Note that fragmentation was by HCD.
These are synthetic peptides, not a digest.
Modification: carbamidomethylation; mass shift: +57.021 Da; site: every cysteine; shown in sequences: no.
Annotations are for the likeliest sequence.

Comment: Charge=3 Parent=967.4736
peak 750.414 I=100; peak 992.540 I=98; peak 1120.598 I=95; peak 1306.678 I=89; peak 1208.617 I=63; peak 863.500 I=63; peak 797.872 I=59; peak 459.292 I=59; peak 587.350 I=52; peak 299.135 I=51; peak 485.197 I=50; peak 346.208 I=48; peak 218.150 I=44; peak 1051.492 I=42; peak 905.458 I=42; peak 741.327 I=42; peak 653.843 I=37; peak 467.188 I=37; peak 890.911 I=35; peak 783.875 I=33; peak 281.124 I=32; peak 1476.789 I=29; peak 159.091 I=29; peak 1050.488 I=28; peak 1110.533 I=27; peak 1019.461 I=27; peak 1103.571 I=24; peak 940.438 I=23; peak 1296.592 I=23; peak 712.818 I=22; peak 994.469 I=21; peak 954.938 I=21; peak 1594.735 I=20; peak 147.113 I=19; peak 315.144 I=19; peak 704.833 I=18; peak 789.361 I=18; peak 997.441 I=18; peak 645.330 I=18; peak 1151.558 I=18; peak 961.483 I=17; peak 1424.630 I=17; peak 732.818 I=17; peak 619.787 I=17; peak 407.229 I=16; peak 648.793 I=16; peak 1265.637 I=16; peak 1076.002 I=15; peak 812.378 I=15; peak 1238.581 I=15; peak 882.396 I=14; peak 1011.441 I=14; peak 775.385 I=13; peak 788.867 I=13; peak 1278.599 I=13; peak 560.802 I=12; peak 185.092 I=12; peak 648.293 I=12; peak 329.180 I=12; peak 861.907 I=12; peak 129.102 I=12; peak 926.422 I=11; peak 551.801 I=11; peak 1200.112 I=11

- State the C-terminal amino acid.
  Lysine (K)

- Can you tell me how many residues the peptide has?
  26 amino acid residues.

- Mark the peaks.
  {"147.113": "y1 +K", "218.150": "y2 +A", "346.208": "y3 +Q", "459.292": "y4 +L", "587.350": "y5 +Q", "750.414": "y6 +Y", "863.500": "y7 +L", "992.540": "y8 +E", "1120.598": "y9 +Q", "560.802": "y9(2+)", "1306.678": "y10 +W", "653.843": "y10(2+)", "1476.789": "y12 +GL", "1208.617": "y21(2+)", "1265.637": "y22(2+) +N", "905.458": "y24(3+) +PS", "485.197": "b5", "882.396": "b9", "1011.441": "b10 +E", "648.793": "b13(2+) +GDL", "1424.630": "b14 +Q", "712.818": "b14(2+)", "741.327": "b15(2+) +G", "1594.735": "b16 +L", "797.872": "b16(2+)", "890.911": "b17(2+) +W", "954.938": "b18(2+) +Q", "1019.461": "b19(2+) +E", "1076.002": "b20(2+) +L", "129.102": "y1-H2O", "329.180": "y3-NH3", "1103.571": "y9-NH3", "551.801": "y9-H2O(2+)", "645.330": "y10-NH3(2+)", "467.188": "b5-H2O", "732.818": "b15-NH3(2+)", "788.867": "b16-H2O(2+)", "789.361": "b16-NH3(2+)", "185.092": "int PS", "281.124": "int PSN-H2O", "299.135": "int PSN", "315.144": "int WQ", "159.091": "imm. W"}

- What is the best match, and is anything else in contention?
  1. ADPSNPGDKEGDLQGLWQELYQLQAK	0.99